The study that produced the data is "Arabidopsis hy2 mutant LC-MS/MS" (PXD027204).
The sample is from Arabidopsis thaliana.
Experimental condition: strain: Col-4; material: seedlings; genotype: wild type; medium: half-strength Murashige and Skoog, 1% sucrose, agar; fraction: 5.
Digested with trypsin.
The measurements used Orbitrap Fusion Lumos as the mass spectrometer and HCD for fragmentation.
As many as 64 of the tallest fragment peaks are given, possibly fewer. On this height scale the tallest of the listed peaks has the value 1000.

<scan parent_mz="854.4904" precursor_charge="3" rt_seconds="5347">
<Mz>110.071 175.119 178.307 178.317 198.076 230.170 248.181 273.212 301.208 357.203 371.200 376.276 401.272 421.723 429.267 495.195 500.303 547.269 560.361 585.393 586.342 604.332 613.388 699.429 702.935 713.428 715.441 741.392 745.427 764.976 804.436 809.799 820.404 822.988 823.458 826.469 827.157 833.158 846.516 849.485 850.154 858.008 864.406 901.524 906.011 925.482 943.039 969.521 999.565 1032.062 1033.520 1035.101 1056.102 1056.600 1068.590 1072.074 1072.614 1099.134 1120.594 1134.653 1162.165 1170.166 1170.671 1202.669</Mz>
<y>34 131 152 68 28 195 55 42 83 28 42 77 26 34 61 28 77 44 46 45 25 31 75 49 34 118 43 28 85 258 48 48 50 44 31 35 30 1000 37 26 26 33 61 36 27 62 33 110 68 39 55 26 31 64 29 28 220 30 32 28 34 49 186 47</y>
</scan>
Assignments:
mz,ion
175.12,y1 +R
846.52,y7
1072.61,y9 +PE
715.44,y10 2+ +K(+229.16)
764.98,y11 2+ +V
858.01,y13 2+ +AD
901.52,y14 2+ +S
301.21,b1 +(+229.16)-A
429.27,b2 +Q
500.30,b3 +A
613.39,b4 +L
1033.52,b8
745.43,b10 2+ +VK(+229.16)
969.52,b8-CH4SO
1068.59,b9-CH4SO
273.21,a1
401.27,a2
585.39,a4
833.16,precursor-CH4SO 3+
230.17,cleaved tag
Putative peptide: (+229.16)-AQALM(+15.99)SADVK(+229.16)PEQFAILVR
Match confidence: secure
Calculated mass: 2560.4453 Da
Precursor error: +1.6 ppm
Intensity explained: 56%
Neutral mass: 2560.449 Da
Residues the ladder does not order: A7-D8, P11-E12, Q13-V18